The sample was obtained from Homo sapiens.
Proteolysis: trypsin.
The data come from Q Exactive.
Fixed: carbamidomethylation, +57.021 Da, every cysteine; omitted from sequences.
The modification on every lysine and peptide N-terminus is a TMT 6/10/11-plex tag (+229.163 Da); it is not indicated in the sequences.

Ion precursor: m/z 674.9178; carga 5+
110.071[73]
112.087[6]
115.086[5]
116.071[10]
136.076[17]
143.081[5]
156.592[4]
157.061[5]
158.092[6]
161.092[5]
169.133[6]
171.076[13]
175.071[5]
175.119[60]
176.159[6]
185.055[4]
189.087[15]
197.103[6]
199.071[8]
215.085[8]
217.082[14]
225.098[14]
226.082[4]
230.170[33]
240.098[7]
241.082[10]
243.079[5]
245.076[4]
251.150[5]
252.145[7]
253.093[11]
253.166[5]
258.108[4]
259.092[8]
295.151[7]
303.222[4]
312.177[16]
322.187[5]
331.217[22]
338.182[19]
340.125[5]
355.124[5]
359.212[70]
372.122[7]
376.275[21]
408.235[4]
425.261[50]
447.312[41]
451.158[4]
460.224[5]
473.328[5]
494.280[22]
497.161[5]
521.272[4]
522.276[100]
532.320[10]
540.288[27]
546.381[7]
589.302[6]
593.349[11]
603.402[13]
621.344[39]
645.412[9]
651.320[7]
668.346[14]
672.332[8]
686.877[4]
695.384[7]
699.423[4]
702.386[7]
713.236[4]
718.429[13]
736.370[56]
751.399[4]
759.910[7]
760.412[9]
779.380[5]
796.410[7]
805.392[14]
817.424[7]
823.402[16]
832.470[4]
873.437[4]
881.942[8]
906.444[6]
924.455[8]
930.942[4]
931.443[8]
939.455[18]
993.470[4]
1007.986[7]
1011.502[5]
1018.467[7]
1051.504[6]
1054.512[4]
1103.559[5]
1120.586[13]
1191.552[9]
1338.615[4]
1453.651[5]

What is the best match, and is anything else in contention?
EYVN[Deamidated]STSEESHDEDEIRPVQQQDLHR
Probability correct: 99%
Other possibilities: none close

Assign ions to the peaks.
175.119 = y(1), 312.177 = y(2), 156.592 = y(2)²⁺, 425.261 = y(3), 540.288 = y(4), 668.346 = y(5), 796.410 = y(6), 1120.586 = y(9), 695.384 = y(11)²⁺, 759.910 = y(12)²⁺, 817.424 = y(13)²⁺, 881.942 = y(14)²⁺, 939.455 = y(15)²⁺, 1007.986 = y(16)²⁺, 672.332 = y(16)³⁺, 1051.504 = y(17)²⁺, 359.212 = b(1), 522.276 = b(2), 621.344 = b(3), 736.370 = b(4), 823.402 = b(5), 924.455 = b(6), 158.092 = y(1)-NH3, 295.151 = y(2)-NH3, 408.235 = y(3)-NH3, 651.320 = y(5)-NH3, 779.380 = y(6)-NH3, 1103.559 = y(9)-NH3, 686.877 = y(11)-NH3²⁺, 751.399 = y(12)-NH3²⁺, 873.437 = y(14)-NH3²⁺, 930.942 = y(15)-NH3²⁺, 805.392 = b(5)-H2O, 906.444 = b(6)-H2O, 993.470 = b(7)-H2O, 331.217 = a(1), 494.280 = a(2), 593.349 = a(3), 161.092 = int ST-CO, 171.076 = int ST-H2O, 189.087 = int ST, 197.103 = int SH-CO, 199.071 = int SE-H2O, 217.082 = int SE, 225.098 = int SH, 241.082 = int EE-H2O, 245.076 = int DE, 251.150 = int LH, 253.093 = int HD, 259.092 = int EE, 340.125 = int SHD, 497.161 = int HDED, 110.071 = Imm-H, 112.087 = Imm-R-NH3, 136.076 = Imm-Y, 230.170 = tag ion, 760.412 = y(12)²⁺ 13C, 931.443 = y(15)-NH3²⁺ 13C